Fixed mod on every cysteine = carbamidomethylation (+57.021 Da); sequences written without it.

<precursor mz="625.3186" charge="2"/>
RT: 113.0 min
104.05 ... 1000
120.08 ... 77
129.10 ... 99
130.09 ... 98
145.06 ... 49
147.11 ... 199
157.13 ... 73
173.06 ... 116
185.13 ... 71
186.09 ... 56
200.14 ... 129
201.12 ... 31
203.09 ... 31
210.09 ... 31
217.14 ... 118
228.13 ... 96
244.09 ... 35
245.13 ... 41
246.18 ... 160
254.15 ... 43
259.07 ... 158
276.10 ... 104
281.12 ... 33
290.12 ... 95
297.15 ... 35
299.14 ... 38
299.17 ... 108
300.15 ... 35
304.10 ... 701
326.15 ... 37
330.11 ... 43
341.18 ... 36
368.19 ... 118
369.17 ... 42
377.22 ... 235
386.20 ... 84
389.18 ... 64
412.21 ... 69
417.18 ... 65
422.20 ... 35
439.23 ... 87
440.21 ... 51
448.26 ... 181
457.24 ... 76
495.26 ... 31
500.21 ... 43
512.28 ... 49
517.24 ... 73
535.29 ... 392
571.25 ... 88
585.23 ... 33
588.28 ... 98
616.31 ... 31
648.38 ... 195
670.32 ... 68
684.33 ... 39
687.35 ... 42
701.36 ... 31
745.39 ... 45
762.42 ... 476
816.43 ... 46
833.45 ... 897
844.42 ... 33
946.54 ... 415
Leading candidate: DGMLANLSAMVK 99%
Precursor error: +1.6 ppm
Explained intensity: 80%
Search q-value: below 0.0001
Species: Helicobacter cinaedi
Measured neutral mass: 1248.623 Da
Stretches of unproven order: D1-G2
Matched peaks:
m/z 104.05: immonium M
m/z 833.45: y8
m/z 304.10: b3
m/z 762.42: y7
m/z 946.54: y9
m/z 535.29: y5
m/z 377.22: y3
m/z 147.11: y1
m/z 648.38: y6
m/z 448.26: y4
m/z 246.18: y2
m/z 200.14: internal-NL-CO
m/z 217.14: internal-ML-CO
m/z 173.06: b2
m/z 299.17: internal-LAN
m/z 276.10: a3
m/z 129.10: y1-H2O
m/z 130.09: y1-NH3
m/z 228.13: internal-NL
m/z 290.12: internal-SAM
m/z 386.20: internal-ANLS
m/z 157.13: internal-LA-CO
m/z 185.13: internal-LA
m/z 417.18: b4
m/z 389.18: a4
m/z 186.09: internal-AN
m/z 145.06: a2
m/z 816.43: y8-NH3
m/z 745.39: y7-NH3
m/z 245.13: internal-ML
m/z 585.23: b6-NH3
m/z 201.12: internal-LS
m/z 616.31: precursor-H2O^2+
m/z 203.09: internal-AM

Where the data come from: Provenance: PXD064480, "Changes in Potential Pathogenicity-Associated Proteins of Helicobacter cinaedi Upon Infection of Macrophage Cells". The biological source of the sample is Helicobacter cinaedi CCUG 18818 = ATCC BAA-847. Digestion of the proteins employed trypsin. Which instrument? Q Exactive HF.